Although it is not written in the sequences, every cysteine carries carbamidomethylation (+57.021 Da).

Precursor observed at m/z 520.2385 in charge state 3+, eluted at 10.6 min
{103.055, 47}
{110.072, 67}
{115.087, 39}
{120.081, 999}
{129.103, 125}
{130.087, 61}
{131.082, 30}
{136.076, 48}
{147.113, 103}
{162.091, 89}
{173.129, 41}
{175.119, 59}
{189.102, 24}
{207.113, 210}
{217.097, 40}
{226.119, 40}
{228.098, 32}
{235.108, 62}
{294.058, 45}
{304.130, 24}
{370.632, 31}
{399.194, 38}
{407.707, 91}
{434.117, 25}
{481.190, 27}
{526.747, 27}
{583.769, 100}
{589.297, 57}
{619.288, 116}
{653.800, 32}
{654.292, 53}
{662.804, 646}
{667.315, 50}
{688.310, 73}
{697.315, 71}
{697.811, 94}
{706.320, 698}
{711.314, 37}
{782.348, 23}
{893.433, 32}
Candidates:
- FSSANNRDNTYNR | 99%
Elemental formula: C63H95N23O24
Calculated mass: 1557.6920 Da
Precursor error: +1.1 ppm
Share of listed intensity explained: 74%
Protein: Fibrinogen alpha chain (FGA, P02671)
Precursor neutral mass: 1557.694 Da
Fragment matches: 120.081: F immonium, 706.320: y12++, 662.804: y11++, 207.113: a2+, 619.288: y10++, 583.769: y9++, 697.811: y12-NH3++, 697.315: y12-H2O++, 235.108: b2+, 175.119: y1+, 654.292: y11-NH3++, 667.315: y5+, 136.076: Y immonium, 217.097: b2-H2O+, 653.800: y11-H2O++, 526.747: y8++, 304.130: b3-H2O+, 782.348: y6+

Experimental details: The sample was obtained from Homo sapiens. Sample details: material: blood plasma; clinical group: obesity; extract: undepleted plasma digest. Fragment ions were generated by HCD.